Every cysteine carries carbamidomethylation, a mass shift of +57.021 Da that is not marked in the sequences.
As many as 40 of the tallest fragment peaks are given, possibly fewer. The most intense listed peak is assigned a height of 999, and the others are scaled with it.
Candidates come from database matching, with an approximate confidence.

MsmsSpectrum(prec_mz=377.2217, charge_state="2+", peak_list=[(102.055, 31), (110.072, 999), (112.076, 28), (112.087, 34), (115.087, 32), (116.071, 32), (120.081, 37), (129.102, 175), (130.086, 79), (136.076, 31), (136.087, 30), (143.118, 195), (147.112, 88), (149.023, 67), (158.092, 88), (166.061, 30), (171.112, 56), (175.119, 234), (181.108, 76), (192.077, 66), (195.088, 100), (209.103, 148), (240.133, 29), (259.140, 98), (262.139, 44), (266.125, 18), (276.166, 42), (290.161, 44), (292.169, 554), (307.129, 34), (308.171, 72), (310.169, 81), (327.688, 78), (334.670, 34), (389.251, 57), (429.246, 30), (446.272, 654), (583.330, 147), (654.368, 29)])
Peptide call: VAHGITR - 99%
Molecular formula: C32H56N12O9; Precursor error: -0.6 ppm; Explained intensity: 79%; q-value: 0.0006; Measured neutral mass: 752.429 Da; Termini: one end was not made by the enzyme
Fragment ions:
Imm-H	110.07
y4	446.27
y5++	292.17
y1	175.12
a2	143.12
internal AH	209.10
y5	583.33
internal HG	195.09
y2-NH3	259.14
y1-NH3	158.09
y6++	327.69
internal AH-CO	181.11
b3	308.17
y3	389.25
b2	171.11
y2	276.17
Imm-R-NH3	112.09
y4-NH3	429.25
y6	654.37
internal AHG	266.13

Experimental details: The analysed material came from Rattus norvegicus. The sample: method: nanoLC-MS/MS, data-dependent acquisition, label-free. Protease used: trypsin.